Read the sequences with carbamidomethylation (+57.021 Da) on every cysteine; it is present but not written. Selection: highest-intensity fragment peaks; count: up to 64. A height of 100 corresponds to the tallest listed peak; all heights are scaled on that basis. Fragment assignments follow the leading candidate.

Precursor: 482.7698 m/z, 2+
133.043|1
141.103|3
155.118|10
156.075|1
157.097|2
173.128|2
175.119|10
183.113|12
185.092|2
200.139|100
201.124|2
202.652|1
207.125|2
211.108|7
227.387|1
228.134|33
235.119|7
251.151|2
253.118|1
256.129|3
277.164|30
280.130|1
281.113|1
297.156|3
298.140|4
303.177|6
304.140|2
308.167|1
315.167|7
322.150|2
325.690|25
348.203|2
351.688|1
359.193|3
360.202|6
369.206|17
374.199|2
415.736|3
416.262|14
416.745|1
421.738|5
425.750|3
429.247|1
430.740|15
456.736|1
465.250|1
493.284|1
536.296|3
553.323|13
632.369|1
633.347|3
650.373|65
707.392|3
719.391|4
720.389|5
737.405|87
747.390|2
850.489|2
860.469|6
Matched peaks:
y1 175.119
y2 303.177
y3 416.262
y4 553.323
y4++ 277.164
y5 650.373
y5++ 325.690
y6 737.405
y6++ 369.206
y7 850.489
y7++ 425.750
b2 228.134
b3 315.167
y4-NH3 536.296
y5-NH3 633.347
y6-H2O 719.391
y6-H2O++ 360.202
y7-H2O++ 416.745
b2-NH3 211.108
b3-H2O 297.156
b3-NH3 298.140
a2 200.139
int(SP-CO) 157.097
int(IS-CO) 173.128
int(IS-H2O) 183.113
int(SP) 185.092
int(IS) 201.124
int(PH-CO) 207.125
int(PH) 235.119
int(HL) 251.151
int(SPH-H2O) 304.140
int(SPH) 322.150
int(PHL) 348.203
Call: NISPHLQR
Reliability: high, 99%
Mods: none
Chemical formula: C41H69N15O12
Error: +0.0 ppm
Explained intensity: 86%
Bonds covered: 7 of 7
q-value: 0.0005
Precursor neutral mass: 963.525 Da

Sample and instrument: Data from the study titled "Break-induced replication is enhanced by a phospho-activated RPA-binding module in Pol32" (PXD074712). Organisms in this study: Escherichia coli and Saccharomyces cerevisiae. The study asks whether the Pol32 subunit of DNA polymerase delta contains a phosphorylation-regulated RPA-binding module that promotes break-induced replication. Recombinant Trx-Pol32 RBM fusion protein, expressed in E. coli, was phosphorylated in vitro by different TAP-tagged yeast kinases. Phosphorylation sites were then mapped by mass spectrometry. The protein sample was treated with trypsin for digestion. Instrument = Orbitrap Exploris 480; fragmentation = HCD.